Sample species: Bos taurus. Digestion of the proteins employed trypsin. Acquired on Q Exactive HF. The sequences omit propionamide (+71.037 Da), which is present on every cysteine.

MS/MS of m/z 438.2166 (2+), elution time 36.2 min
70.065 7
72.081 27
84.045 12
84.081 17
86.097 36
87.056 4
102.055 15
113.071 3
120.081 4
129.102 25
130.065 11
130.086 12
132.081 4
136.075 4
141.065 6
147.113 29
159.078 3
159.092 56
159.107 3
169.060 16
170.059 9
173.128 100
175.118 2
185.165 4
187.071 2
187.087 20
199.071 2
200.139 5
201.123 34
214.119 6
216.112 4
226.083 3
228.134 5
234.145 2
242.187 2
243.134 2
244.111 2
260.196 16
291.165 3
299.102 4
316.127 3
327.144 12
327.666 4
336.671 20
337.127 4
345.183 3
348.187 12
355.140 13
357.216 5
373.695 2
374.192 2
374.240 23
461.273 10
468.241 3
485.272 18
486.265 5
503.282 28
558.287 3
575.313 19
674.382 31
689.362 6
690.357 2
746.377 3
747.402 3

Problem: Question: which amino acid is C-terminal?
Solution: Residue: lysine (K).

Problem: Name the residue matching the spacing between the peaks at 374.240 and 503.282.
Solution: Gap 129.042: glutamate (E), residue mass 129.043.

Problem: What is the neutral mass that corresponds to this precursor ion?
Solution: Mass (neutral) 874.419 Da, computed as (m/z − 1.00728) × 2.

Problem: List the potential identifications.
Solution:
  EGWENLK (prob. 0.99)

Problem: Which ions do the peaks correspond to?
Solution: {"y1": 147.113, "y2": 260.196, "y3": 374.240, "y4": 503.282, "y5": 689.362, "y5^2": 345.183, "y6": 746.377, "y6^2": 373.695, "b2": 187.071, "y1-H2O": 129.102, "y1-NH3": 130.086, "y2-H2O": 242.187, "y3-NH3": 357.216, "y4-H2O": 485.272, "y5-NH3^2": 336.671, "b2-H2O": 169.060, "b3-H2O": 355.140, "a1": 102.055, "a2": 159.078, "internal-NL-CO": 200.139, "internal-NL": 228.134, "internal-WE": 316.127, "imm. E-H2O": 84.045, "imm. K-NH3": 84.081, "imm. L/I": 86.097, "imm. N": 87.056, "imm. W": 159.092}